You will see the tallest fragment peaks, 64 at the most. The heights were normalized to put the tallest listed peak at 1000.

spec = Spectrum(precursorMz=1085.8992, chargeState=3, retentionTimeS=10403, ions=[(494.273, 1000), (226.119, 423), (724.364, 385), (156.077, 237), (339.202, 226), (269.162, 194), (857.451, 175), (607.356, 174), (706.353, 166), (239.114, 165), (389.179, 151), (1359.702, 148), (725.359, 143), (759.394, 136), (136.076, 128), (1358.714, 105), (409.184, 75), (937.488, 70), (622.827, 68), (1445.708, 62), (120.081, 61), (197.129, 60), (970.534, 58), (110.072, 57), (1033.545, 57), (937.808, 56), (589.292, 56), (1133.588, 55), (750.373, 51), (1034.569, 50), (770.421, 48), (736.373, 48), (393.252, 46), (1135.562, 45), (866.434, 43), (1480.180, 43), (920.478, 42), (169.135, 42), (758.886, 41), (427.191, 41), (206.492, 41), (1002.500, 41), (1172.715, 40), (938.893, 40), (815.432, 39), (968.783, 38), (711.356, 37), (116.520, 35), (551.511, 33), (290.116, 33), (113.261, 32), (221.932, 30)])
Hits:
#1 THSTPSIPVLTAGQSGLYSPQYISYIPQIH [fairly confident]
PTMs: none
Elemental formula: C149H227N37O45
Bonds covered: 13 of 29
Protein match: Ataxin-2-like protein (ATXN2L, Q8WWM7)
Measured neutral mass: 3254.676 Da
Identified fragments:
156.077,y1+ +H
269.162,y2+ +I
494.273,y4+ +PQ
607.356,y5+ +I
770.421,y6+ +Y
857.451,y7+ +S
970.534,y8+ +I
1133.588,y9+ +Y
1358.714,y11+ +PQ
239.114,b2+ +TH
427.191,b4+ +ST
724.364,b7+ +PSI
920.478,b9+ +PV
409.184,b4-H2O+
706.353,b7-H2O+
622.827,b13-H2O++
758.886,b16-H2O++
759.394,b16-NH3++
815.432,b17-H2O++
169.135,internal PV-CO
197.129,internal PV
226.119,internal PQ
339.202,internal IPQ
389.179,internal PQY
110.072,H immonium
136.076,Y immonium

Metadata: In terms of species, the sample is from Homo sapiens. Sample details: material: formalin-fixed paraffin-embedded tumor tissue; clinical group: diffuse large B-cell lymphoma; mixed: patient tumor and super-SILAC cell line standard; extract: tryptic peptides, strong anion exchange fractionation. Fragmentation type: HCD.